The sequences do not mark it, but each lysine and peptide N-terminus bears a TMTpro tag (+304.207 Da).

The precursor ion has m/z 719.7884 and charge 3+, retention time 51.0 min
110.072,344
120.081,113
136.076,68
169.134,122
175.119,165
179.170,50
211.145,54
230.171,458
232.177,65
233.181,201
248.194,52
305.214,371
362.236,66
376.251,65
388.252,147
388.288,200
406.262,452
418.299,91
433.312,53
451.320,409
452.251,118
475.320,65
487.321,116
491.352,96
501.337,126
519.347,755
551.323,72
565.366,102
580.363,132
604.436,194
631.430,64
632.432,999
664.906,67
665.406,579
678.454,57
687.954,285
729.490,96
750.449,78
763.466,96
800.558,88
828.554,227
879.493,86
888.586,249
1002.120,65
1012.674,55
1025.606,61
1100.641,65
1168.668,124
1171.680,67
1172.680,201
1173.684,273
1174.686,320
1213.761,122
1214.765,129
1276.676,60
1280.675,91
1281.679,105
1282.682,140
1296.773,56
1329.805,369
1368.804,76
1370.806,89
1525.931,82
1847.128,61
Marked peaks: 451.320: y_1 +K; 580.363: y_2 +E; 1012.674: y_3 +K; 1329.805: y_6 +PGY; 665.406: y_6^2; 1525.931: y_8 +PV; 763.466: y_8^2; 406.262: b_1 +T; 519.347: b_2 +L; 632.432: b_3 +L; 729.490: b_4 +P; 828.554: b_5 +V; 433.312: y_1-18; 501.337: b_2-18; 491.352: a_2; 604.436: a_3; 800.558: a_5; 211.145: int. LP; 750.449: int. PGYK; 879.493: int. PGYKE; 136.076: immonium Y; 305.214: cleaved tag
Leading candidate: TLLPVPGYKEK
Probability correct: 99%
Other candidates: none found
Modifications: only the fixed ones
Precursor mass error: +2.0 ppm
Matched intensity: 50%
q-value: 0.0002
Species: Mus musculus

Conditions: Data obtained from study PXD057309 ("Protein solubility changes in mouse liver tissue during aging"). Source organism: Mus musculus. Liver fractions run on short gels, in-gel trypsin digestion, TMT 18-plex labelling, pooled, basic pH reverse-phase offline fractionation, nano C18 acidic LC-MS/MS (90 min) in data-dependent HCD mode. Experimental condition: run type: fraction series; material: liver; fraction: 15. Protease used: trypsin. Recorded with HCD fragmentation (instrument: Orbitrap Exploris 480).